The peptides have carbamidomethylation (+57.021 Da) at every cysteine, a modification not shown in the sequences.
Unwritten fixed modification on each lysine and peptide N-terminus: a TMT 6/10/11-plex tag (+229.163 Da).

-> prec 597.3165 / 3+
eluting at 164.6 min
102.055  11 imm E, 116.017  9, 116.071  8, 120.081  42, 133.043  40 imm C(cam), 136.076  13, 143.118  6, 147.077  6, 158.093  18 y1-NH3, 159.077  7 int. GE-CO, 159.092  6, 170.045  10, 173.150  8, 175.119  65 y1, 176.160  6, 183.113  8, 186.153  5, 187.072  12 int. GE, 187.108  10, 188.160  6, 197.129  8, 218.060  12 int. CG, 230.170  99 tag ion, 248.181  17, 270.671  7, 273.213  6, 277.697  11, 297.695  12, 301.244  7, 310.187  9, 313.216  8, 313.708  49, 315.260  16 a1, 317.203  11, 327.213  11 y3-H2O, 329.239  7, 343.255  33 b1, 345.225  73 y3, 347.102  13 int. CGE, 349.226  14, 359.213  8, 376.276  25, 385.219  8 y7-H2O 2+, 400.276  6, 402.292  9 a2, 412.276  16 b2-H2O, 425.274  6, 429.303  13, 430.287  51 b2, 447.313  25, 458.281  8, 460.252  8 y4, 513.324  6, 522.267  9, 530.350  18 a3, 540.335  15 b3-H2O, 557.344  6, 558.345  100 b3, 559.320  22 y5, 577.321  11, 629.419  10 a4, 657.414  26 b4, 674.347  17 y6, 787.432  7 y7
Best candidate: ISQVCGELDVDGLR
Probability: 99%
Alternative assignments: none close
PTMs: only the fixed ones | Molecular formula: C72[13C]4H129N20[15N]O26S | Error: +1.9 ppm | Matched intensity: 62% | Bonds covered: 10 of 13 | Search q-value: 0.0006 | Neutral mass: 1788.928 Da | Order not fixed by the main ion series: C5-E7, G12-L13

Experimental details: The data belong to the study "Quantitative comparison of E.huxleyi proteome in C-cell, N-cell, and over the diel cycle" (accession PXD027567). Species of origin: Emiliania huxleyi. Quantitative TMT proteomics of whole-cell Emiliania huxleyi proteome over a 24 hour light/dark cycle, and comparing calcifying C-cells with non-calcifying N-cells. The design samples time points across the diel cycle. Proteolysis: trypsin. Spectra were recorded on Q Exactive HF using HCD fragmentation.